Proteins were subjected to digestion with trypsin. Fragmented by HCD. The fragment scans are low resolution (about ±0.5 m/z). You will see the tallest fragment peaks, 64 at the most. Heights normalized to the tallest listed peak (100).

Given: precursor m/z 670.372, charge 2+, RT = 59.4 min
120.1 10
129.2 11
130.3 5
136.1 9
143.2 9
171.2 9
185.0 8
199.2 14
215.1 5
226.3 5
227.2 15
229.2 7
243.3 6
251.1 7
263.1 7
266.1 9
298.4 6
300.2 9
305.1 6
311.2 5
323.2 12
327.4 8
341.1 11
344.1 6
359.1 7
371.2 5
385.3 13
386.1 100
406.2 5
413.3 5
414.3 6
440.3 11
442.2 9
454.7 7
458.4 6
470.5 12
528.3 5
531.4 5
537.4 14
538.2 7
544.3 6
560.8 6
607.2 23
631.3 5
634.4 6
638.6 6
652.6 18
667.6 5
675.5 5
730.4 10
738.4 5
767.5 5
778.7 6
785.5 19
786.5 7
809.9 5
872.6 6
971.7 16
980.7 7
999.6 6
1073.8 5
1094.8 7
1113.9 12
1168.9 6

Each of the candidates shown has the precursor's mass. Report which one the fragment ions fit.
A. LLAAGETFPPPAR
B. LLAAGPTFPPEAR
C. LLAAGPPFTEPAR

Answer A: LLAAGETFPPPAR.

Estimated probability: 99%
Assignments: 440.3 (y4), 537.4 (y5), 785.5 (y7), 971.7 (y9), 1113.9 (y11), 227.2 (b2), 298.4 (b3), 1094.8 (b11), 229.2 (y2-NH3), 767.5 (y7-H2O), 199.2 (a2), 341.1 (a4), 872.6 (a9), 120.1 (Imm-F), 786.5 (y7 M+1)